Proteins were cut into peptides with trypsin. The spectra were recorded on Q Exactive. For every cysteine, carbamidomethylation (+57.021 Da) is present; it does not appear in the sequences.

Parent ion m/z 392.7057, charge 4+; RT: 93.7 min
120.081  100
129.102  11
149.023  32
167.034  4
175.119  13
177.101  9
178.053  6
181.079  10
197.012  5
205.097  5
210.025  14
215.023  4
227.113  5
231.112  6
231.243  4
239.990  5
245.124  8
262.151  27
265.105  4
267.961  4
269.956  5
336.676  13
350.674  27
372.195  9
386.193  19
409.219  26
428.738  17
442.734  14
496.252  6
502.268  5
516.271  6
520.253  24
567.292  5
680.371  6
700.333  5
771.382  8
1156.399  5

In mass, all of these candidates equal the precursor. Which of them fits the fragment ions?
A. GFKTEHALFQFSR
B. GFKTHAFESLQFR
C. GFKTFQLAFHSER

Option A: GFKTEHALFQFSR.

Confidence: 0.99
Peak annotations: y1 = 175.119 | y2 = 262.151 | y3 = 409.219 | b2 = 205.097 | b6 = 700.333 | b6^2 = 350.674 | b7 = 771.382 | b7^2 = 386.193 | b8^2 = 442.734 | b9^2 = 516.271 | y2-NH3 = 245.124 | y4-NH3 = 520.253 | a2 = 177.101 | int KTEH = 496.252 | Imm-F = 120.081